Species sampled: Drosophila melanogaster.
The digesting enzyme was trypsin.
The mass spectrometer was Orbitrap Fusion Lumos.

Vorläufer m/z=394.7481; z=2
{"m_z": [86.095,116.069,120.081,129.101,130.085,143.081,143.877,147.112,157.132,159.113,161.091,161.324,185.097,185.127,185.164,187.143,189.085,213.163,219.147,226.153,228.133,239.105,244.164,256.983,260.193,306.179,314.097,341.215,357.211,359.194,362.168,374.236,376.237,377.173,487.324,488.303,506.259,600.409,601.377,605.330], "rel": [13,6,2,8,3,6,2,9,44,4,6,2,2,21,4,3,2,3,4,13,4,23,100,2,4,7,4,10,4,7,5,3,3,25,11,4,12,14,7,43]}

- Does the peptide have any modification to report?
  None to report.

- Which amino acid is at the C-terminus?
  Lysine, symbol K.

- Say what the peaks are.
  147.11 -> y1 +K; 260.19 -> y2 +I; 374.24 -> y3 +N; 487.32 -> y4 +L; 244.16 -> y4++; 600.41 -> y5 +L; 189.09 -> b2 +ST; 129.10 -> y1-H2O; 130.09 -> y1-NH3; 357.21 -> y3-NH3; 161.09 -> a2; 341.22 -> internal LLN; 86.10 -> imm. L/I

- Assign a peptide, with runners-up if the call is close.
  STLLNIK
ID confidence: probable